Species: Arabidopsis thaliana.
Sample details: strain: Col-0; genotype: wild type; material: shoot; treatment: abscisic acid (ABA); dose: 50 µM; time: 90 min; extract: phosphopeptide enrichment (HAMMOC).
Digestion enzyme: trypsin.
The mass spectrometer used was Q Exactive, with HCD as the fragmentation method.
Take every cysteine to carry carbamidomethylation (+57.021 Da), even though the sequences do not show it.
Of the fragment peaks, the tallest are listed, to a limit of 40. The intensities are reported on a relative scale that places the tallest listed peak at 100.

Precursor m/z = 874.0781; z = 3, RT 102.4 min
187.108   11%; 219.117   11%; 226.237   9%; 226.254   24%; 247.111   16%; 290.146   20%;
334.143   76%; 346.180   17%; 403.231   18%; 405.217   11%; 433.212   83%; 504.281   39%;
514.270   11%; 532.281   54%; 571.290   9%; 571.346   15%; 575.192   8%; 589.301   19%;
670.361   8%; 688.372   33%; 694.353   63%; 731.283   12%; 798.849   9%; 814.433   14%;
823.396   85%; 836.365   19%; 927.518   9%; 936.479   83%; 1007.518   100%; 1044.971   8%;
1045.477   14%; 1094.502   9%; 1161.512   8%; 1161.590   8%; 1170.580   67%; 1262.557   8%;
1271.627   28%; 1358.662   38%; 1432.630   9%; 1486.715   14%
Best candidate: SVM(ox)VVGVDDSEQSTYALEW(kyn)TLDR
Confidence in the match: very likely, 90%
Modified residues: oxidation on M3 and oxidation to kynurenine on W19
Formula: C111H174N28O43S
Monoisotopic mass: 2619.2010 Da
Intensity explained: 88%
Backbone bonds with an ion: 17 of 22
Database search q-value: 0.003
Measured neutral mass: 2619.212 Da
Interpreted peaks: 187.108 -> b2+; 219.117 -> internal VM(ox)-CO; 247.111 -> internal VM(ox); 290.146 -> y2+; 334.143 -> b3+; 346.180 -> internal VM(ox)V; 403.231 -> y3+; 405.217 -> a4+; 433.212 -> b4+; 504.281 -> y4+; 514.270 -> b5-H2O+; 532.281 -> b5+; 571.290 -> b6-H2O+; 589.301 -> b6+; 670.361 -> b7-H2O+; 688.372 -> b7+; 694.353 -> y5+; 823.396 -> y6+; 936.479 -> y7+; 1007.518 -> y8+; 1044.971 -> y18++; 1045.477 -> y18++ iso1; 1094.502 -> y19++; 1170.580 -> y9+; 1262.557 -> b12+; 1271.627 -> y10+; 1358.662 -> y11+; 1432.630 -> b14-H2O+; 1486.715 -> y12+